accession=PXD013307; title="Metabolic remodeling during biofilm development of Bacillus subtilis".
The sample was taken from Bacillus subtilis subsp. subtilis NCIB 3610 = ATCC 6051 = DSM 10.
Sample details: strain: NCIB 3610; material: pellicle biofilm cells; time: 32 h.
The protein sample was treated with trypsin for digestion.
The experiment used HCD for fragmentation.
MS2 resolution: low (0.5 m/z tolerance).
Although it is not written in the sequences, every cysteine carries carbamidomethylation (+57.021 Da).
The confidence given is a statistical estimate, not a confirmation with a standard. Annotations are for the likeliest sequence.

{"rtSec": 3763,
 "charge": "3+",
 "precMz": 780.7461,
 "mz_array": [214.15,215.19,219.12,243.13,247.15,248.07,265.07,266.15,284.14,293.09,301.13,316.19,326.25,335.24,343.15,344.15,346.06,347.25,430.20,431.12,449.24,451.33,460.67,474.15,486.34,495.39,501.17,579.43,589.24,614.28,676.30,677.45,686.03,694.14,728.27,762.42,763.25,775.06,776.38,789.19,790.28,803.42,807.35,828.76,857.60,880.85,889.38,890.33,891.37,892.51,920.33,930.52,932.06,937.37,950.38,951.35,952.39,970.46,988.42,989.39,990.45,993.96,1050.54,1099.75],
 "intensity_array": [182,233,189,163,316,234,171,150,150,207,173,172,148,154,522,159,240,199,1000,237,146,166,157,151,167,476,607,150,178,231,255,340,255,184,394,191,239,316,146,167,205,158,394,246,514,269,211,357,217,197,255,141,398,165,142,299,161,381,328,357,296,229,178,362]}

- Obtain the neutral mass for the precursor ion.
  2339.216 Da. Working: subtract the proton mass 1.00728 from the m/z, then multiply by 3.

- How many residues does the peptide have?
  21 residues.

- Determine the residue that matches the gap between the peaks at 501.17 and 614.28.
  The gap is 113.11, which matches leucine or isoleucine (L/I), residue mass 113.08.

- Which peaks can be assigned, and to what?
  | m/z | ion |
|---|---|
| 343.15 | y3 |
| 430.20 | y4 |
| 501.17 | y5 |
| 614.28 | y6 |
| 728.27 | y7 |
| 970.46 | y9 |
| 807.35 | b7 |
| 460.67 | b8 2+ |
| 686.03 | b12 2+ |
| 676.30 | b6-H2O |
| 920.33 | b16 2+ or b8 |
| 775.06 | parent-H2O 3+ |
| 431.12 | y4 iso1 |

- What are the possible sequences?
  QHSLLDIISAYEIENLASPAR, probability 99%

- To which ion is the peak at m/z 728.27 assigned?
  m/z 728.27 is assigned as y7, that is, the last 7 residues (NLASPAR), charge 1+.

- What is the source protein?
  Sporulation kinase E (kinE, O31661), residues 435 to 455.

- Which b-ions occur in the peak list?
  b7, b8 and b12.

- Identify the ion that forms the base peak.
  The ion y4 gives the peak at m/z 430.20; it corresponds to the last 4 residues (SPAR), charge 1+.